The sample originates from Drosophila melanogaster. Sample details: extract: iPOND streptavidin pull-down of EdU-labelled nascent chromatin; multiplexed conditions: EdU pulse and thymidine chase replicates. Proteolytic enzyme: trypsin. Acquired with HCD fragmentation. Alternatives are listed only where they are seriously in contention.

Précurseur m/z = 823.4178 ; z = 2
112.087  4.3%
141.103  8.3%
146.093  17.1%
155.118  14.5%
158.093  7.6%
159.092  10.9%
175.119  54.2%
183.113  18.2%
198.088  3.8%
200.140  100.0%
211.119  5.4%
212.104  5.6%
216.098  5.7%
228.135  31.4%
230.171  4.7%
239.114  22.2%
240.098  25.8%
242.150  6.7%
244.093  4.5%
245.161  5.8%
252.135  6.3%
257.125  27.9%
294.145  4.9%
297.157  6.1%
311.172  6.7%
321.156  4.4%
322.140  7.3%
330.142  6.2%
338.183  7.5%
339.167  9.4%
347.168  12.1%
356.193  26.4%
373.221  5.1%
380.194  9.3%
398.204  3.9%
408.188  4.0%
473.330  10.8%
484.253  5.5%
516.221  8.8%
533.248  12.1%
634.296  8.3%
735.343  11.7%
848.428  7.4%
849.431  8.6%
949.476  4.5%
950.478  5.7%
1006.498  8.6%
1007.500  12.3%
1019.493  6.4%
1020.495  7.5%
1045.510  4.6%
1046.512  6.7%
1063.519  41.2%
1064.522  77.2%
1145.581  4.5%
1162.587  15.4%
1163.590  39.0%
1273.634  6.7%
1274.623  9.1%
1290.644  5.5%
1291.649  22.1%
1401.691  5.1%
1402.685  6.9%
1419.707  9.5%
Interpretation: NIQQVGGTLTTWGDR
Reliability: 99%
Alternatives: none
Monoisotopic mass: 1644.8220 Da
Share of listed intensity explained: 51%
Protein: AT02348p (UQCR-C2, Q9VV75)
Peak assignments: {"200.140": "a2", "175.119": "y1", "1063.519": "y10", "228.135": "b2", "257.125": "int. QQ", "356.193": "b3", "1162.587": "y11", "347.168": "y3", "533.248": "y4", "735.343": "y6", "159.092": "immonium W", "339.167": "b3-NH3", "516.221": "y4-NH3", "1006.498": "y9", "634.296": "y5", "158.093": "y1-NH3", "338.183": "b3-H2O", "848.428": "y7", "242.150": "int. IQ", "330.142": "y3-NH3", "216.098": "int. GGT", "1290.644": "y12", "484.253": "b4", "1045.510": "y10-H2O", "949.476": "y8", "112.087": "immonium R-NH3", "198.088": "int. GGT-H2O"}